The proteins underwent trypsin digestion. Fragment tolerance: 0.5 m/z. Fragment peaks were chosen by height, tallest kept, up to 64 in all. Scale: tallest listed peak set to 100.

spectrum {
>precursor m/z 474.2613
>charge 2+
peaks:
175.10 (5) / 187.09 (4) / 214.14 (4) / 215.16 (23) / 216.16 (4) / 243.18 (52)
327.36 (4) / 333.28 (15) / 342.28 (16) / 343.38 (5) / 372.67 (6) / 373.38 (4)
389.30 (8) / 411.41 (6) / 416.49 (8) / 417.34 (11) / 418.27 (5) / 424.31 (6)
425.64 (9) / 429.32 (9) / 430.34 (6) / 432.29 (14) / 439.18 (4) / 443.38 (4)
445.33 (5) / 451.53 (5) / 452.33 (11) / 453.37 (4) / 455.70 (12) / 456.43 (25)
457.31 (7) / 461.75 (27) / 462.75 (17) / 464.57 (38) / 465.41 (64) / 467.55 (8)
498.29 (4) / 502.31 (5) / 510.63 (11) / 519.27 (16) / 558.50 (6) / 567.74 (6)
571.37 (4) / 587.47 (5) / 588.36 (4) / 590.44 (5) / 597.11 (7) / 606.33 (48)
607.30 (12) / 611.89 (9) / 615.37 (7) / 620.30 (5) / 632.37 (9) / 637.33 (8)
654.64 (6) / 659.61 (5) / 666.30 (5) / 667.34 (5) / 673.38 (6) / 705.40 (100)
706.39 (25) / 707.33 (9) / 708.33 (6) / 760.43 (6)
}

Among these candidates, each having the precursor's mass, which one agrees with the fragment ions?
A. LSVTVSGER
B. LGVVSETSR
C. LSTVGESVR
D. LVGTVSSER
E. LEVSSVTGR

LEVSSVTGR, listed as E.

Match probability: 0.99
Annotated peaks:
175.10 → y(1) +R
333.28 → y(3) +TG
432.29 → y(4) +V
519.27 → y(5) +S
606.33 → y(6) +S
705.40 → y(7) +V
243.18 → b(2) +LE
342.28 → b(3) +V
429.32 → b(4) +S
615.37 → b(6) +SV
214.14 → y(2)-H2O
502.31 → y(5)-NH3
498.29 → b(5)-H2O
215.16 → a(2) or y(2)-NH3
465.41 → prec-H2O^2+
607.30 → y(6) M+1
706.39 → y(7) M+1